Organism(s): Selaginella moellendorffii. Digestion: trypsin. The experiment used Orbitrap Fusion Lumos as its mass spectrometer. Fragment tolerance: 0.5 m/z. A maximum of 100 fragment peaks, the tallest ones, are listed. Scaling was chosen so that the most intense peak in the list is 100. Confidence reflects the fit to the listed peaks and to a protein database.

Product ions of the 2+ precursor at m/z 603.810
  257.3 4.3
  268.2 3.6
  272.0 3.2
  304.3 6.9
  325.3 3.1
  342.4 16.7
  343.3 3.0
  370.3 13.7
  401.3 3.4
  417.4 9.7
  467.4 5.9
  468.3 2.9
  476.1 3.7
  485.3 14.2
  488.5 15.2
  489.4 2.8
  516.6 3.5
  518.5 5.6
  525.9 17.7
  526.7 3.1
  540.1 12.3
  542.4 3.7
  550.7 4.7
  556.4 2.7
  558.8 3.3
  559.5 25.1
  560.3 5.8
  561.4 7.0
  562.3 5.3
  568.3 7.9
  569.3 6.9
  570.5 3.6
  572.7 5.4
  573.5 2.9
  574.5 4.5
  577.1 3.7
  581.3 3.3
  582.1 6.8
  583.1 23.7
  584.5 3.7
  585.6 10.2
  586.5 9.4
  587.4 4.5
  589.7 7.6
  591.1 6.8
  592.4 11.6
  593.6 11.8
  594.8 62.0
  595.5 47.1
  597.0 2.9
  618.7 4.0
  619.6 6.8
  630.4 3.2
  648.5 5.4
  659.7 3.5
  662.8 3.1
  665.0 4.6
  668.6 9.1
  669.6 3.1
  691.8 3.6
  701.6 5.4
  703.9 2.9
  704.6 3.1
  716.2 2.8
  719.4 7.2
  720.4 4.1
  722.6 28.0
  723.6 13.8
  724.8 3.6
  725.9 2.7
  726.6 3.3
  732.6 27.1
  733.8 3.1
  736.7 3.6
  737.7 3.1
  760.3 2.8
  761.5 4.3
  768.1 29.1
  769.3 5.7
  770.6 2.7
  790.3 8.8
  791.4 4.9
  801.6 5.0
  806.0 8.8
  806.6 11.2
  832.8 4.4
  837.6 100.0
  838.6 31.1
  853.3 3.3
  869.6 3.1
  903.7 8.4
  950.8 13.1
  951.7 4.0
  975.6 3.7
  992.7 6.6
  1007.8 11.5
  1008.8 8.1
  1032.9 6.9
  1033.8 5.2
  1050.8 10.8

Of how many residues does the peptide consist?
12 residues in total.

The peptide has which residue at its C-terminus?
Arginine (R)

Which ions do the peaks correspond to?
- 257.3: b4
- 304.3: y2
- 342.4: a5
- 370.3: b5
- 417.4: y3
- 467.4: b6-H2O
- 485.3: b6
- 488.5: y4
- 489.4: y4 13C
- 540.1: y10++
- 559.5: y5
- 560.3: y5 13C
- 594.8: p-H2O++
- 630.4: b7-H2O
- 648.5: b7
- 701.6: b8-H2O
- 704.6: y6-H2O
- 719.4: b8
- 720.4: b8 13C
- 722.6: y6
- 723.6: y6 13C
- 837.6: y7
- 838.6: y7 13C
- 903.7: b10
- 950.8: y8
- 951.7: y8 13C
- 1007.8: y9
- 1008.8: y9 13C

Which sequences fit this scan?
* AGAGIDYAALER - 0.99

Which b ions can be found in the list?
b4, b5, b6, b7, b8 and b10.

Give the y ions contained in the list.
y2, y3, y4, y5, y6, y7, y8, y9 and y10.